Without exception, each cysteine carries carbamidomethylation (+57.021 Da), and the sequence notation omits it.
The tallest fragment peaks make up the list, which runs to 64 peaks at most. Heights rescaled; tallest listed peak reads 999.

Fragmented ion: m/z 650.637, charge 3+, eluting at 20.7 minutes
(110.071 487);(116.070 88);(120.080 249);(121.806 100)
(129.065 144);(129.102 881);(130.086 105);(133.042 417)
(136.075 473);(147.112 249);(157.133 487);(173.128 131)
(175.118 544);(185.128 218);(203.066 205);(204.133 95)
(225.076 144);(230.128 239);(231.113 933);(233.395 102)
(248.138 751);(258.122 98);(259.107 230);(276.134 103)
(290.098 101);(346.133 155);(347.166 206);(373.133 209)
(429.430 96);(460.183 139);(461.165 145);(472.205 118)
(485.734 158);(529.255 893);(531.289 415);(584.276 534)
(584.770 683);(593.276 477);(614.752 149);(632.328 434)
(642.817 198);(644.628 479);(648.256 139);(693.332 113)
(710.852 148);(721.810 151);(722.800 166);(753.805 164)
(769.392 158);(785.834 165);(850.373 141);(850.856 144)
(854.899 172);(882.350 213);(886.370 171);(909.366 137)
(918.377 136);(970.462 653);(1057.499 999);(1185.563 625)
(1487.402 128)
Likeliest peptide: QFSDSTVQSGGSHTALGDR
Probability: 99%
Mods: none
Matched intensity: 62%
Bonds covered: 11 of 18
From protein: Protein HEG homolog 1 (HEG1, Q9ULI3)
Protein positions: 487-505
Precursor neutral mass: 1948.889 Da
Fragment assignments: 110.07 is imm. H, 120.08 is imm. F, 157.13 is internal AL-CO, 175.12 is y1, 185.13 is internal AL, 203.07 is internal SD, 248.14 is a2, 258.12 is b2-H2O, 259.11 is b2-NH3, 276.13 is b2, 290.10 is internal SDS, 346.13 is b3-NH3, 347.17 is y3, 460.18 is b4-H2O, 461.17 is b4-NH3, 485.73 is y10++, 529.26 is y11++, 531.29 is y5, 584.28 is y12-H2O++, 584.77 is y12-NH3++, 593.28 is y12++, 632.33 is y6, 642.82 is y13++, 644.63 is prec-H2O+++, 648.26 is b6-H2O, 693.33 is y14++, 769.39 is y7, 970.46 is y10, 1057.50 is y11, 1185.56 is y12

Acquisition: The sample was prepared from Homo sapiens. Recorded for this sample: material: urine; clinical group: healthy; extract: protein fraction (ultrafiltration retentate, digested); fraction: fraction 6; method: LC-MS/MS, Q Exactive. Acquired with HCD fragmentation.